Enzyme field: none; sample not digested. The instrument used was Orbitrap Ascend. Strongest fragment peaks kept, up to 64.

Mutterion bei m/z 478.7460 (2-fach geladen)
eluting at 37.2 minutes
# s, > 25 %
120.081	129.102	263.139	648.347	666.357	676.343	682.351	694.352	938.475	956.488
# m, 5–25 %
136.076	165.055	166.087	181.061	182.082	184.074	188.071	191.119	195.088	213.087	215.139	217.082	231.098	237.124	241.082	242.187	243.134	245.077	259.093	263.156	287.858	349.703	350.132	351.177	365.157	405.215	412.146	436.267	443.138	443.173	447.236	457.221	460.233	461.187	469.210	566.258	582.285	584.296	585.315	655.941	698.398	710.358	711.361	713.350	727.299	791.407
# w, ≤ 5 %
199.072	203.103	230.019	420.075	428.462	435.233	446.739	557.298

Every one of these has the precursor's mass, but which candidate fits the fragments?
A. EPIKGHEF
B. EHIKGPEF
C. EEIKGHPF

Candidate C: EEIKGHPF. b and y ions that find a matching peak: 3 for A, 2 for B and 10 for C.

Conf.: very high, 99%
Peak labels:
120.081  F immonium
166.087  y1
231.098  a2
241.082  b2-H2O
259.093  b2
263.139  y2
349.703  y6 2+
436.267  int IKGH
457.221  y4
557.298  b5
585.315  y5
666.357  a6
676.343  b6-H2O
694.352  b6
698.398  y6
791.407  b7
956.488  prec